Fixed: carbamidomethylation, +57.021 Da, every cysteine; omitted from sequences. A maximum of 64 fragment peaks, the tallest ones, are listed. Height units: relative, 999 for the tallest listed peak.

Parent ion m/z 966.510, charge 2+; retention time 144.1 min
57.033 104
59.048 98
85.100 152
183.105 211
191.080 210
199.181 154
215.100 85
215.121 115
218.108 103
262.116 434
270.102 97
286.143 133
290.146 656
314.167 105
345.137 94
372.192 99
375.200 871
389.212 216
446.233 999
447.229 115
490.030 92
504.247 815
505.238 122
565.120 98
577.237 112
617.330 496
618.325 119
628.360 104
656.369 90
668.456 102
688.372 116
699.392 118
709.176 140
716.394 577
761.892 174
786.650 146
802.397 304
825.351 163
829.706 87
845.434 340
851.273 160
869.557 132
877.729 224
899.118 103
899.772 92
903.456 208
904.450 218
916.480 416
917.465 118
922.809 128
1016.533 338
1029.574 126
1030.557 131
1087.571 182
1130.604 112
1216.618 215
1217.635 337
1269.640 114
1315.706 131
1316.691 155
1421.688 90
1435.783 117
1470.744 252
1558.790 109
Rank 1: [Carbamyl]-FALEIVEAITNEIGVDR
Probability correct: 0.90
Modified residues: carbamylation on the N-terminus; Elemental formula: C85H138N22O29; Calculated monoisotopic mass: 1931.0000 Da; Matched intensity: 59%; Bond coverage: 14 of 16; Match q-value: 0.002; From protein: Putative 12-oxophytodienoate reductase 11 (L484_014299, W9S0R4); Precursor neutral mass: 1931.005 Da; Stretches of unproven order: E12-I13, D16-R17
Peaks accounted for:
y4 446.233
b3 375.200
b4 504.247
y2 290.146
b6 716.394
b5 617.330
b2 262.116
b8 916.480
b7 845.434
y9 1016.533
y7 802.397
y3 389.212
y11 1216.618
b1 191.080
y8 903.456
y10 1087.571
y12 1315.706
b9 1029.574
y6 688.372
b10 1130.604
y3-NH3 372.192
internal-TNE 345.137
internal-VD 215.100

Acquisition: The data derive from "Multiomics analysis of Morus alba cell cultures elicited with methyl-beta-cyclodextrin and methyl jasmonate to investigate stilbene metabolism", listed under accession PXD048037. The sample was taken from Morus alba. The digesting enzyme was trypsin. Spectra from 6550 iFunnel Q-TOF LC/MS, fragmentation method CID.